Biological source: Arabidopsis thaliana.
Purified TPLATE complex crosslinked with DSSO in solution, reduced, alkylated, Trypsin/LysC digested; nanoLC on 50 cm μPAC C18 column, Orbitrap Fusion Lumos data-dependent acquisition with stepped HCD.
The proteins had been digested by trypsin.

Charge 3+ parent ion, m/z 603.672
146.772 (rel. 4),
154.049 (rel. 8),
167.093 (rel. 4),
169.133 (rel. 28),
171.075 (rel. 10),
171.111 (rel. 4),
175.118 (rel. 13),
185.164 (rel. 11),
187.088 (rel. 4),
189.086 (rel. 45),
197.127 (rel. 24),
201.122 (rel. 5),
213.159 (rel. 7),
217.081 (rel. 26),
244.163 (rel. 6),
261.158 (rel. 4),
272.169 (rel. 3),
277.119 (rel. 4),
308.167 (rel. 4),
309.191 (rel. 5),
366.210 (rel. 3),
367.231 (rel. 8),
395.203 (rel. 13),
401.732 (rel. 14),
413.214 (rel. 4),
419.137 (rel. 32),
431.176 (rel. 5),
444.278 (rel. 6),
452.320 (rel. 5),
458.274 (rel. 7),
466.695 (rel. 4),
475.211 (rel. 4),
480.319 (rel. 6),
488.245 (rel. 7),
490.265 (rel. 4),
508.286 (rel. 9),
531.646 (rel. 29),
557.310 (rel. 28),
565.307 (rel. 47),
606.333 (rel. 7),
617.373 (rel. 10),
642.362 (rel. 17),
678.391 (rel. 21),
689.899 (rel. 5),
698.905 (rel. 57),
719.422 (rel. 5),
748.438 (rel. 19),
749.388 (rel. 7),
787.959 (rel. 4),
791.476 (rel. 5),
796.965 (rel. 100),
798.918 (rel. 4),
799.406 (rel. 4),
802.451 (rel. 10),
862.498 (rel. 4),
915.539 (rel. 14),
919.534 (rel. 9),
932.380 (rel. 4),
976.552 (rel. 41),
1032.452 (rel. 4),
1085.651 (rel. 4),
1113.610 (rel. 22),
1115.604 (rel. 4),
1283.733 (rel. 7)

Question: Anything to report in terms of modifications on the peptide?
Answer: The answer is no.

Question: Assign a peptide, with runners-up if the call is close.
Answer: SEPVIGLHGGALLGIGYR
Confidence: very strong, 99%
Other candidates: none

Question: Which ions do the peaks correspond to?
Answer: int. PV-CO = 169.133, int. IG = 171.111, y1 = 175.118, int. VI-CO = 185.164, a2 = 189.086, int. PV = 197.127, int. VI = 213.159, b2 = 217.081, int. PVIG = 367.231, y3 = 395.203, int. PVIGL = 480.319, y4 = 508.286, y16+++ = 531.646, y11++ = 557.310, y5 = 565.307, int. PVIGLH = 617.373, y13++ = 642.362, y6 = 678.391, y14++ = 698.905, y15++ = 748.438, y7 = 791.476, y16++ = 796.965, y9 = 919.534, y10 = 976.552, y11 = 1113.610